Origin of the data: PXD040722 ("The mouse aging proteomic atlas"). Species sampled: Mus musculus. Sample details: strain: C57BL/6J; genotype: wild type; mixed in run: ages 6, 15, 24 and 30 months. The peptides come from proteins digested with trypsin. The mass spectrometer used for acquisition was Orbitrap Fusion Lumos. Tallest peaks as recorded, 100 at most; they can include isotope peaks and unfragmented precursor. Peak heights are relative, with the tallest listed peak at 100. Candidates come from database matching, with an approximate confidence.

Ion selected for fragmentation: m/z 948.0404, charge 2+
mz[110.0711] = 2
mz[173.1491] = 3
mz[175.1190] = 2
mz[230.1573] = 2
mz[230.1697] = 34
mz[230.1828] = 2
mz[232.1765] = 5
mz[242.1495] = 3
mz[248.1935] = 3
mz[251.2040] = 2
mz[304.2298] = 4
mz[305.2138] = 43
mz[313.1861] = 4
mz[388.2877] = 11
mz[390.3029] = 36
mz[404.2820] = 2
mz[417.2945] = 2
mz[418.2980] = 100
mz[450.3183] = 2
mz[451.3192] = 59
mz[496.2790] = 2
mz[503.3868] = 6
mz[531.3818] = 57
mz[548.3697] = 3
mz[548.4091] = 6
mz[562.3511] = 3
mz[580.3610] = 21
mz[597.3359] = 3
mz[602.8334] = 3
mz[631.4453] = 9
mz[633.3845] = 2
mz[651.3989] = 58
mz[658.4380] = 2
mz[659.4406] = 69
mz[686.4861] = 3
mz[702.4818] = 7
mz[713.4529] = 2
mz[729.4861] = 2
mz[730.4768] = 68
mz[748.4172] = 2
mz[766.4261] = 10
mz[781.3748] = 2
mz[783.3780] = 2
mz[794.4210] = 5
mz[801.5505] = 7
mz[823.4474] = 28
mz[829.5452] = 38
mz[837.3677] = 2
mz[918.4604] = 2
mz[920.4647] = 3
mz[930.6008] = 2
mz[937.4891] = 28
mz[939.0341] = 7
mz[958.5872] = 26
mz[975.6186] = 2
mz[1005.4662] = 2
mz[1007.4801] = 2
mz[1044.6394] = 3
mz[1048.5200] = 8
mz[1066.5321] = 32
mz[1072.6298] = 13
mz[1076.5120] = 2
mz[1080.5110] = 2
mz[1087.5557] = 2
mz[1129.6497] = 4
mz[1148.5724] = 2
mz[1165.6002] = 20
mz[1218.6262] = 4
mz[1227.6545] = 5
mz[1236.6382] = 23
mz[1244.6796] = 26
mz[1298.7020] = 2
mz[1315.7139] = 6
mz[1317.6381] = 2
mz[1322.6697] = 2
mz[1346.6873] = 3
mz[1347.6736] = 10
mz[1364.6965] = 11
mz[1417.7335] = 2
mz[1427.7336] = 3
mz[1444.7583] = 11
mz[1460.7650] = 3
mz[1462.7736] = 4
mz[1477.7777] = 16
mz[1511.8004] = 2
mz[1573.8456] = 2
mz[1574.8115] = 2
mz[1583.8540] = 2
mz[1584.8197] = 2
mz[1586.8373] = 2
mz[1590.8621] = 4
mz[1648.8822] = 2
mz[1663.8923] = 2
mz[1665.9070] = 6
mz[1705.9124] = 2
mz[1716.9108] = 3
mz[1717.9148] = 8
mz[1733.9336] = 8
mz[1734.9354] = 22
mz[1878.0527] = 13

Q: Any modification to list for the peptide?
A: Modified: yes (a TMTpro tag on the N-terminus and a TMTpro tag on K12).

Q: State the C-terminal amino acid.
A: K, that is, lysine.

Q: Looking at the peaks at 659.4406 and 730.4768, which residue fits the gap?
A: The difference is 71.0362, which corresponds to alanine (A), residue mass 71.0371.

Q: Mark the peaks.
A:
451.3192  y1+
580.3610  y2+
651.3989  y3+
766.4261  y4+
823.4474  y5+
937.4891  y6+
1066.5321  y7+
1165.6002  y8+
1236.6382  y9+
1364.6965  y10+
1477.7777  y11+
418.2980  b1+
531.3818  b2+
659.4406  b3+
730.4768  b4+
829.5452  b5+
958.5872  b6+
1072.6298  b7+
1129.6497  b8+
1244.6796  b9+
1315.7139  b10+
1444.7583  b11+
562.3511  y2-H2O+
633.3845  y3-H2O+
748.4172  y4-H2O+
920.4647  y6-NH3+
1048.5200  y7-H2O+
1148.5724  y8-NH3+
1218.6262  y9-H2O+
1346.6873  y10-H2O+
1347.6736  y10-NH3+
1460.7650  y11-NH3+
713.4529  b4-NH3+
1227.6545  b9-NH3+
1427.7336  b11-NH3+
390.3029  a1+
503.3868  a2+
631.4453  a3+
702.4818  a4+
801.5505  a5+
1044.6394  a7+
939.0341  prec-H2O++
242.1495  internal-LQ
313.1861  internal-LQA
305.2138  tag ion

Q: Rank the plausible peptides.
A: [TMTpro]-LLQAVENGDAEK[TMTpro] - 0.99

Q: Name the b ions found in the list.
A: b1, b2, b3, b4, b5, b6, b7, b8, b9, b10 and b11.

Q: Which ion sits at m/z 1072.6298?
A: The ion b7+ accounts for m/z 1072.6298: the first 7 residues (LLQAVEN), charge 1+.

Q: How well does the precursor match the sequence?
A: The error is +0.3 ppm relative to the theoretical m/z of 948.0401.